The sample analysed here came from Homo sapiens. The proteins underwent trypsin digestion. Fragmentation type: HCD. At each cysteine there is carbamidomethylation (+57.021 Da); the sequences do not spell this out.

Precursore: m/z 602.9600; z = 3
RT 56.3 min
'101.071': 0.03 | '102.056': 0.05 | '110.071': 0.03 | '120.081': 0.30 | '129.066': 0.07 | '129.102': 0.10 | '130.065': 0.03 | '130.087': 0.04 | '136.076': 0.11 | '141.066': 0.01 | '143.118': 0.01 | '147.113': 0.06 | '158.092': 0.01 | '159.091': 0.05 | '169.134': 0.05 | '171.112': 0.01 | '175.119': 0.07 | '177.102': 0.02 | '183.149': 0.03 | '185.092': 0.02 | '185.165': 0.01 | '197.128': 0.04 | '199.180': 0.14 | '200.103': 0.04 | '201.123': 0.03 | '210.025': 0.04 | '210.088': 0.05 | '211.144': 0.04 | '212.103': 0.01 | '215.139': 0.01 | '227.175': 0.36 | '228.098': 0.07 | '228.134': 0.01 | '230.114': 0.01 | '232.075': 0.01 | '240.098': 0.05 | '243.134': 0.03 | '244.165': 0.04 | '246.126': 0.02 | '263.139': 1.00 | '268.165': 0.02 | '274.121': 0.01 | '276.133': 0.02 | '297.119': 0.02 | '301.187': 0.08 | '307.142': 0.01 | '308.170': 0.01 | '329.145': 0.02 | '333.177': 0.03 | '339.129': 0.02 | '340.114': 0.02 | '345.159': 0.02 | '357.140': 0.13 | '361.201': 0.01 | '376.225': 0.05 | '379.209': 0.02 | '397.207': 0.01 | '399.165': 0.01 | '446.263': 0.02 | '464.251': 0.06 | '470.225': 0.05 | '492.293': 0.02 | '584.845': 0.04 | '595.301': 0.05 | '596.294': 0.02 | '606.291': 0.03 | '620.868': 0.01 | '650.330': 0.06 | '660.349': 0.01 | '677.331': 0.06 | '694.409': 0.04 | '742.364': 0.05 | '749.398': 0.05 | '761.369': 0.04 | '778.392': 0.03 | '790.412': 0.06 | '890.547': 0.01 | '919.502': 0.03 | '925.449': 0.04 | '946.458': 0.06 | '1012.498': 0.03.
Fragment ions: 147.113 = y(1), 244.165 = y(2), 301.187 = y(3), 464.251 = y(4), 650.330 = y(5), 778.392 = y(6), 925.449 = y(7), 1012.498 = y(8), 228.098 = b(2), 357.140 = b(3), 470.225 = b(4), 129.102 = y(1)-H2O, 130.087 = y(1)-NH3, 761.369 = y(6)-NH3, 210.088 = b(2)-H2O, 339.129 = b(3)-H2O, 340.114 = b(3)-NH3, 129.066 = a(1), 200.103 = a(2), 329.145 = a(3), 101.071 = imm(Q), 102.056 = imm(E), 120.081 = imm(F), 136.076 = imm(Y), 159.091 = imm(W)
Best candidate: (ac)-NAELIDPSFQWYGPK, 99%
Elemental formula: C85H119N19O25 | Precursor error: -2.4 ppm | Share of listed intensity explained: 35%